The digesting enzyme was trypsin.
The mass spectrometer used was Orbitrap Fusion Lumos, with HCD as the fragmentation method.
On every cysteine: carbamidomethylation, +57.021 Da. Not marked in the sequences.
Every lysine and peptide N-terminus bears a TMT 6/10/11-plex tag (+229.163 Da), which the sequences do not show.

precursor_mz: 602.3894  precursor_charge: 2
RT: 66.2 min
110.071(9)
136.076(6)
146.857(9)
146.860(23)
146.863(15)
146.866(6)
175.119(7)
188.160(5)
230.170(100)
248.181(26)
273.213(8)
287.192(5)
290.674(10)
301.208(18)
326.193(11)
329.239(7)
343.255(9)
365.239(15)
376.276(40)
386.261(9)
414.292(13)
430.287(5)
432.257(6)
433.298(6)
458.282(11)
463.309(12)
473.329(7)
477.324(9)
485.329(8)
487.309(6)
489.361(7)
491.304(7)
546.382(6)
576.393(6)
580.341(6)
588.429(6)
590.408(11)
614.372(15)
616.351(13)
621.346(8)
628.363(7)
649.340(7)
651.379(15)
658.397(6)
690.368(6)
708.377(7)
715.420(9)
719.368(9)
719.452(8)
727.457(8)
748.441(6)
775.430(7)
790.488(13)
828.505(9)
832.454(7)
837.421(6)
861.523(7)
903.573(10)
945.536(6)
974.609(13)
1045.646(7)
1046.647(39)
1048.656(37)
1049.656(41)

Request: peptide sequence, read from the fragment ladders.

Precursor m/z 602.3894, charge 2+, neutral mass 1202.764 Da.

For the y series, read from the C-terminus and start from water plus a proton (19.018):
y1 376.276: +357.258 = K(+229.16)
y2 477.324: +101.048 = T
y3 590.408: +113.084 = L/I
y4 719.452: +129.044 = E
y5 790.488: +71.036 = A
y6 903.573: +113.085 = L/I
MH+ minus the last y ion: 300.20 = A with the terminal +229.16

b series, N-terminal residue first, counted from a proton (1.007):
b1 301.208: +300.201 = A with the terminal +229.16
b2 414.292: +113.084 = L/I
b3 485.329: +71.037 = A
b4 614.372: +129.043 = E
b5 727.457: +113.085 = L/I
b6 828.505: +101.048 = T
From the end of the b ladder to the whole peptide (MH+, less water): 357.26 = K(+229.16)

Matched to ALAELTK, 1202.764 Da calc. The ladders do not distinguish L from I.

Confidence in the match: 99%
Peaks accounted for: 230.170 is whole tag; 273.213 is a1; 301.208 is b1; 376.276 is y1; 414.292 is b2; 477.324 is y2; 485.329 is b3; 590.408 is y3; 614.372 is b4; 719.452 is y4; 727.457 is b5; 790.488 is y5; 828.505 is b6; 903.573 is y6